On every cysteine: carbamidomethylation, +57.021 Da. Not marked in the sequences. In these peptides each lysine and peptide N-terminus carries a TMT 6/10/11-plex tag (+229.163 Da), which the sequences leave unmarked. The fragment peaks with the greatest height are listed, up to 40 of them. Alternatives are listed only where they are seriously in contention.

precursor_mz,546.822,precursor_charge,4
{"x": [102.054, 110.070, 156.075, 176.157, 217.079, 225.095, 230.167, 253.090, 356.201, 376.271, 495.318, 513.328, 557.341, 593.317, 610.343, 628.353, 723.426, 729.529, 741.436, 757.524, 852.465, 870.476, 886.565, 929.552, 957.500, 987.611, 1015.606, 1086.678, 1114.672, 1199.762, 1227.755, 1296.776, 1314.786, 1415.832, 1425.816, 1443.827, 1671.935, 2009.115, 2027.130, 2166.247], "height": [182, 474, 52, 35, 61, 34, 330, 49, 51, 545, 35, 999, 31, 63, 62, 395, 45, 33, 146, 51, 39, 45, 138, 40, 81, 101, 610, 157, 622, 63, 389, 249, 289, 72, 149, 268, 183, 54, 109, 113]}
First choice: GKIEEVLSELDHK
P(correct): 99%
Close rivals: none in contention
PTMs: only the fixed ones
Intensity explained: 93%
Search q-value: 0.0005
Protein's organism: Nematostella vectensis
Fragment matches: immonium E at 102.054, immonium H at 110.070, internal SE at 217.079, internal DH-CO at 225.095, tag ion at 230.167, internal DH at 253.090, y(1) at 376.271, y(2)-H2O at 495.318, y(2) at 513.328, y(3)-H2O at 610.343, y(3) at 628.353, y(4)-H2O at 723.426, a(3) at 729.529, y(4) at 741.436, b(3) at 757.524, y(5)-H2O at 852.465, y(5) at 870.476, b(4) at 886.565, y(6) at 957.500, a(5) at 987.611, b(5) at 1015.606, a(6) at 1086.678, b(6) at 1114.672, a(7) at 1199.762, b(7) at 1227.755, b(8)-H2O at 1296.776, b(8) at 1314.786, a(9) at 1415.832, b(9)-H2O at 1425.816, b(9) at 1443.827, b(11) at 1671.935

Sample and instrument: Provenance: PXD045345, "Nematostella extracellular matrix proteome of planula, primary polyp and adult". Taxon: Nematostella vectensis. The sample: material: decellularized mesoglea (extracellular matrix). The digest was prepared with trypsin. Source instrument: Q Exactive.